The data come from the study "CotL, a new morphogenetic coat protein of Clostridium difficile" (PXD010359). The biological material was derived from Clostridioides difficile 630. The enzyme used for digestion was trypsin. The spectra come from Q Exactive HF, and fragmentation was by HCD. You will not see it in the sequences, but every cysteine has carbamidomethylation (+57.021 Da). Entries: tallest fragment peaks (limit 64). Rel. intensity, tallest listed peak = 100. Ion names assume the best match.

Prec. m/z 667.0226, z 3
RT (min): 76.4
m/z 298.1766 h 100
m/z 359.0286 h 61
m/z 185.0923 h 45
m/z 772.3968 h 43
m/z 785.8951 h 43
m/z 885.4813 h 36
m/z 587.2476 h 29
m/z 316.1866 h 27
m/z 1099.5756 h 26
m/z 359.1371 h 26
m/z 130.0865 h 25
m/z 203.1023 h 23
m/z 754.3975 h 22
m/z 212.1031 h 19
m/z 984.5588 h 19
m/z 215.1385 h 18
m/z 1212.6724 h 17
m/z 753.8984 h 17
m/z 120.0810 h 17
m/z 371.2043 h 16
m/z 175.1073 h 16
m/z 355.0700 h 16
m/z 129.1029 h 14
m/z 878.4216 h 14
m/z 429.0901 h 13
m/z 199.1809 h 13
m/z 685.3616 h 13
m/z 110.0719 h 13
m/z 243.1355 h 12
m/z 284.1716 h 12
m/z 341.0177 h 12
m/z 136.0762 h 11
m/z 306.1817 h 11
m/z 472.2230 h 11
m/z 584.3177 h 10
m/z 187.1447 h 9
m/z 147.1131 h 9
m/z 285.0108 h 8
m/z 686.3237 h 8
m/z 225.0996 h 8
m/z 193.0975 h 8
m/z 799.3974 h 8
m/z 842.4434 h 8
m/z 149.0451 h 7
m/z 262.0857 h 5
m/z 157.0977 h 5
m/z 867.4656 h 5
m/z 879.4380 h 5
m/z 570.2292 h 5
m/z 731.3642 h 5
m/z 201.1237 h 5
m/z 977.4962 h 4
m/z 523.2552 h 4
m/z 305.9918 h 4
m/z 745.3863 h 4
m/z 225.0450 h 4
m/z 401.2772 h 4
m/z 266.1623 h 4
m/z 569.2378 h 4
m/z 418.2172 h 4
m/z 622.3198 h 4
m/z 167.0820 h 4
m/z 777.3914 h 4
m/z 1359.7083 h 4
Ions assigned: 147.1131 = y(1), 284.1716 = y(2), 371.2043 = y(3), 584.3177 = y(5), 685.3616 = y(6), 772.3968 = y(7), 885.4813 = y(8), 984.5588 = y(9), 1099.5756 = y(10), 1212.6724 = y(11), 1359.7083 = y(12), 785.8951 = y(14)(2+), 842.4434 = y(15)(2+), 203.1023 = b(2), 316.1866 = b(3), 129.1029 = y(1)-18, 130.0865 = y(1)-17, 266.1623 = y(2)-18, 867.4656 = y(8)-18, 753.8984 = y(14)-64(2+), 777.3914 = y(14)-17(2+), 185.0923 = b(2)-18, 298.1766 = b(3)-18, 175.1073 = a(2), 187.1447 = TL-28 internal, 201.1237 = LS internal, 212.1031 = PN internal, 215.1385 = TL internal, 225.0996 = SH internal, 262.0857 = NM(+15.99) internal, 359.1371 = PNM(+15.99) internal, 472.2230 = IPNM(+15.99) internal, 587.2476 = PNM(+15.99)LD internal, 686.3237 = PNM(+15.99)LDV internal, 110.0719 = imm(H), 754.3975 = y(14)-64(2+) M+1
Top hit: TTLIPNM(+15.99)LDVLSTNVSHK [near certain, 99%]
PTMs: oxidation on M7
Precursor error: +0.2 ppm
Backbone bonds with an ion: 14 of 17
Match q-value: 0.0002
Source protein: Phenylalanine--tRNA ligase beta subunit (pheT, Q189P6)
Precursor neutral mass: 1998.046 Da